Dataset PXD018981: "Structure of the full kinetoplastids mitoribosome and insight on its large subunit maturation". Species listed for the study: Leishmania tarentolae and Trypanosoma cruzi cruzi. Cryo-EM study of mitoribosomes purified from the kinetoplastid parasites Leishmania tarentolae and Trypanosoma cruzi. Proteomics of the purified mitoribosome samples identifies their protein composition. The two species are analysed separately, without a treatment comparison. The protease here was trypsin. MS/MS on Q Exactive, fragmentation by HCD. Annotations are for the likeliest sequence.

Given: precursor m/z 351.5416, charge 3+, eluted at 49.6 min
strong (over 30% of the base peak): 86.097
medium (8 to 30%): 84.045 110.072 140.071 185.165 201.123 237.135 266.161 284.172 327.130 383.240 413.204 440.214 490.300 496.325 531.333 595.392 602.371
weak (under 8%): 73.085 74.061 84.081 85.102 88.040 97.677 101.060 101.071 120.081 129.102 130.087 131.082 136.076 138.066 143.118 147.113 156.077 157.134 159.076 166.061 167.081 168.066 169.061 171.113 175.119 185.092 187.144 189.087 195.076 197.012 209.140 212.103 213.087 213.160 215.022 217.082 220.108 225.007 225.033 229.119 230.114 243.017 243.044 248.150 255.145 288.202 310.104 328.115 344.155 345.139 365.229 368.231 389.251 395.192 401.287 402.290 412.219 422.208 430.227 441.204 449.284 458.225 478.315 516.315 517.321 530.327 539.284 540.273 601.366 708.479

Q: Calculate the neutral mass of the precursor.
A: 1051.603 Da, from (m/z − 1.00728) × 3.

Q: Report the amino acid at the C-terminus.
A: Lysine, i.e. K.

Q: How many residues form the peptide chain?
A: 9 residues in total.

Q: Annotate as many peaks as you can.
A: y_1 +K (147.113); y_1²⁺ (74.061); y_2 +H (284.172); y_3 +V (383.240); y_4 +L (496.325); y_5 +V (595.392); y_6 +I (708.479); b_2 +QT (230.114); b_3 +D (345.139); b_4 +I (458.225); y_1-H2O (129.102); y_1-NH3 (130.087); y_2-H2O (266.161); y_3-H2O (365.229); y_4-H2O (478.315); b_2-H2O (212.103); b_2-NH3 (213.087); b_3-H2O (327.130); b_3-NH3 (328.115); b_4-H2O (440.214); b_5-H2O (539.284); a_1 (101.071); a_4 (430.227); int IV-CO (185.165); int TD-CO (189.087); int DI-CO (201.123); int VH-CO (209.140); int IV (213.160); int TD (217.082); int DI (229.119); int VH (237.135); int VLVH (449.284); Q-NH3 immonium (84.045); K-NH3 immonium (84.081); L/I immonium (86.097); D immonium (88.040); H immonium (110.072)

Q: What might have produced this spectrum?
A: {"QTDIVLVHK": "high, 99%"}

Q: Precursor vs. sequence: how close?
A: Calc. m/z 351.5415, error +0.4 ppm.

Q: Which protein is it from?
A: tRNA/rRNA methyltransferase SpoU type domain-containing protein (LtaPh_3529100, A0A640KZ34, Leishmania tarentolae), residues 270 to 278.

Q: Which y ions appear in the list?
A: y1, y2, y3, y4, y5 and y6.

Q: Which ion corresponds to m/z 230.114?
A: Peak m/z 230.114 -> b_2: the first 2 residues (QT), charge 1+.